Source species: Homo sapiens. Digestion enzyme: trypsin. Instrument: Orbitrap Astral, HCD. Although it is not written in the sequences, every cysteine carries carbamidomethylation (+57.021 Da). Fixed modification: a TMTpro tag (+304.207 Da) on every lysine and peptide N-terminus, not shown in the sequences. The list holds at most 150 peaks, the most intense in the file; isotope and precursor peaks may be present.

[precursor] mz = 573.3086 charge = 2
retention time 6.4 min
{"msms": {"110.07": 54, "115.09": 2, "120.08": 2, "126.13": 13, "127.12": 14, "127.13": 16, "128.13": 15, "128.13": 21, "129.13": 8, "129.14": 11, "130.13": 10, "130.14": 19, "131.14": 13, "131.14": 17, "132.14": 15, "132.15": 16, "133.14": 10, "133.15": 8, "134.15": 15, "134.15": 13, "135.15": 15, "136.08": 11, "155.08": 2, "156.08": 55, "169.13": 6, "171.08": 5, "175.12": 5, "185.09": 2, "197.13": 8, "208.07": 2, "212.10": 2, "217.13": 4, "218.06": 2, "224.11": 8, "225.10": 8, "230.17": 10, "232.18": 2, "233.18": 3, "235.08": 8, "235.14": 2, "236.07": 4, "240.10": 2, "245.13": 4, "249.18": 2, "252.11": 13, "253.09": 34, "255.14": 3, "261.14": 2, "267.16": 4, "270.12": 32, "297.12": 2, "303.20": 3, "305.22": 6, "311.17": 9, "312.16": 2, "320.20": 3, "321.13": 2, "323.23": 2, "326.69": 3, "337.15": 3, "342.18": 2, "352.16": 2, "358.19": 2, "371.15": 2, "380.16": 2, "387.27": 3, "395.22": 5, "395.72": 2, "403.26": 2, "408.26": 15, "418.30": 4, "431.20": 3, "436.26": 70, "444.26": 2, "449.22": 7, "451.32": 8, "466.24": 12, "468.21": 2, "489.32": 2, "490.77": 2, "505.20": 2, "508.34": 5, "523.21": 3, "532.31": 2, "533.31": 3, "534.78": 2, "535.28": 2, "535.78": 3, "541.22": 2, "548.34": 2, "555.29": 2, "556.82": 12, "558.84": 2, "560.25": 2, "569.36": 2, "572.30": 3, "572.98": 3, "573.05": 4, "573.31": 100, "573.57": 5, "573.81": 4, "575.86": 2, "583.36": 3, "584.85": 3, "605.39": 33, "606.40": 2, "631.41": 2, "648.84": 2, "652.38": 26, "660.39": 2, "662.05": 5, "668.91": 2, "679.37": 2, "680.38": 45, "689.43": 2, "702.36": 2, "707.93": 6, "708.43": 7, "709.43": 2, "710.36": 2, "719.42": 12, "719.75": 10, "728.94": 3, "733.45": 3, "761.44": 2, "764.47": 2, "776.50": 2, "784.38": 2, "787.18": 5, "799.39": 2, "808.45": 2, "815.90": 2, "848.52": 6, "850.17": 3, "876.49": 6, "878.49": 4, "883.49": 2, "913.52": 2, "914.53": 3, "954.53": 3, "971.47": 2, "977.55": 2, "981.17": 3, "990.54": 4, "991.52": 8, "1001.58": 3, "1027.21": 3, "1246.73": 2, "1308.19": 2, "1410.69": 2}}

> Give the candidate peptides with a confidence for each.
  MPFPVNH - 85%
  another sequence or form - 15%

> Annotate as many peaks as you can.
110.07 imm H | 120.08 imm F | 126.13 reporter | 127.12 reporter | 127.13 reporter | 128.13 reporter | 128.13 reporter | 129.13 reporter | 129.14 reporter | 130.13 reporter | 130.14 reporter | 131.14 reporter | 131.14 reporter | 132.14 reporter | 132.15 reporter | 133.14 reporter | 133.15 reporter | 134.15 reporter | 134.15 reporter | 135.15 reporter | 156.08 y1 | 169.13 internal-PV-CO | 197.13 internal-PV | 217.13 internal-PF-CO | 245.13 internal-PF | 252.11 y2-H2O | 253.09 y2-NH3 | 270.12 y2 | 305.22 cleaved tag | 311.17 internal-PVN | 342.18 internal-PFP | 352.16 y3-NH3 | 408.26 a1 | 436.26 b1 | 449.22 y4-NH3 | 466.24 y4 | 533.31 b2 | 555.29 internal-PFPVN | 573.31 p(2+) | 573.81 p(2+)+i | 652.38 a3 | 680.38 b3 | 710.36 y6 | 876.49 b5 | 990.54 b6

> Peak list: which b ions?
b1, b2, b3, b5 and b6.

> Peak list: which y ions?
y1, y2, y4 and y6.